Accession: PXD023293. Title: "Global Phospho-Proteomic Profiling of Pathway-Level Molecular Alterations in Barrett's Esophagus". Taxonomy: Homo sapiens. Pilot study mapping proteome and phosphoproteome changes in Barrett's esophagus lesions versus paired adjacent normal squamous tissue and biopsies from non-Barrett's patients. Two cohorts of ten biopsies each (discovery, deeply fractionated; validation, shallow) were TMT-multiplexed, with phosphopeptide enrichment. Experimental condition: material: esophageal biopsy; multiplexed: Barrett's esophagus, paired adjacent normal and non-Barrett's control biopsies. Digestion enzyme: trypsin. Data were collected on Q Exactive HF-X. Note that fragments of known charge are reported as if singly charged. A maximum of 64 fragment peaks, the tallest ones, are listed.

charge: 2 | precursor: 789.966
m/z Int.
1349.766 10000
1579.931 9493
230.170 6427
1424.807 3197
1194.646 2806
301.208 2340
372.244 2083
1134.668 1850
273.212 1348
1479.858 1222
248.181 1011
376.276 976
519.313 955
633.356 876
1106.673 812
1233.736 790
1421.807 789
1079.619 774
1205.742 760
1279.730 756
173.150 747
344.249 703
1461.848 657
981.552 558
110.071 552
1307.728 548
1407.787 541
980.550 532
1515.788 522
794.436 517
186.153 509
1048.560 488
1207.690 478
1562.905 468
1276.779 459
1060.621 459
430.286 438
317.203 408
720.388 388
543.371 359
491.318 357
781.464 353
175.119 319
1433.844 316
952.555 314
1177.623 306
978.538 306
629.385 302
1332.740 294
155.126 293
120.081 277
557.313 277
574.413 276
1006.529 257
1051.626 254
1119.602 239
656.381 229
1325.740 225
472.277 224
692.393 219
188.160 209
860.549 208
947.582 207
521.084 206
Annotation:
230.170: cleaved tag
301.208: b1
372.244: b2
1134.668: b7
273.212: a1
519.313: b3
633.356: b4
1106.673: a7
1233.736: b8
1205.742: a8
344.249: a2
1461.848: b10
1207.690: y9
1060.621: y8
720.388: b5
491.318: a3
1433.844: a10
629.385: int GK(+229.16)VD
120.081: imm(F)
692.393: a5
Candidate sequences:
  (+229.16)-AAFNSGK(+229.16)VDIV - near certain, 99%
Molecular formula: C66[13C]8H121N15[15N]2O20; Calculated mass: 1577.9183 Da; Backbone bonds with an ion: 8 of 10; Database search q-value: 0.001; Protein: Glyceraldehyde-3-phosphate dehydrogenase (GAPDH, P04406); Specificity: one end was not made by the enzyme; Residues whose order the peaks leave open: G6-K7, D9-I10